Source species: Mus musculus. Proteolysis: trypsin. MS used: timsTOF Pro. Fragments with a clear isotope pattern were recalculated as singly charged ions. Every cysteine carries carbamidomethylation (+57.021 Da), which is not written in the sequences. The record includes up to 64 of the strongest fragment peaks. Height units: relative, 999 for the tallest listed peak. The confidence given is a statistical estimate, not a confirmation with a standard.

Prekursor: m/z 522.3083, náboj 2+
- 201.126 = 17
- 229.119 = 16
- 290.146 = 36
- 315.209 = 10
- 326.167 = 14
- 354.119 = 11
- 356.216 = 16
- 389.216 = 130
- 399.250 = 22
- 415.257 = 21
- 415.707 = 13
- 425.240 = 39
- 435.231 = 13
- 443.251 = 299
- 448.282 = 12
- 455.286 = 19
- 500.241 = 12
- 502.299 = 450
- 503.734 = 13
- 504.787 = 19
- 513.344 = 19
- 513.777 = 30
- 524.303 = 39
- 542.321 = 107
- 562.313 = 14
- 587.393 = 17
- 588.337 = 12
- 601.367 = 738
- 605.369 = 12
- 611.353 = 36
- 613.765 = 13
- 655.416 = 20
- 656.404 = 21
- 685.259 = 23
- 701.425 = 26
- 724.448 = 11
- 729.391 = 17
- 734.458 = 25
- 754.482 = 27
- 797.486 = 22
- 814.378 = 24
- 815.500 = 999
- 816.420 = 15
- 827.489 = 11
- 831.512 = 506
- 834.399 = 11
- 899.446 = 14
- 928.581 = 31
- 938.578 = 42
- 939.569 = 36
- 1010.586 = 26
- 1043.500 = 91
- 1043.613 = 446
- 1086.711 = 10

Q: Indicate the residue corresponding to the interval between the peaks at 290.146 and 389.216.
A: Taking the difference yields 99.070, in agreement with valine (V), residue mass 99.068.

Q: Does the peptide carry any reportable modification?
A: Yes: hydroxyisobutyrylation on K3.

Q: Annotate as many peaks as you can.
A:
201.126 a2
229.119 b2
290.146 y2
389.216 y3
399.250 y6-H2O^2+
415.257 a3
425.240 b3-H2O
443.251 b3
502.299 y4
542.321 b4
601.367 y5
797.486 y6-H2O
815.500 y6
928.581 y7
1043.613 precursor

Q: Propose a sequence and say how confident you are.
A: DIK[+86.0368]VLVDR
Chance of being right: 90%

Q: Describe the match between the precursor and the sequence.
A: Calc. m/z 522.3084, error -0.2 ppm.

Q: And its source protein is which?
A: Leucine-rich PPR motif-containing protein, mitochondrial (Lrpprc, Q6PB66), residues 640 to 647.

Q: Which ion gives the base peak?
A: mz=815.500; ion=y6; description=the last 6 residues (KVLVDR), charge 1+

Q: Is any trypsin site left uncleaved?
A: It has none.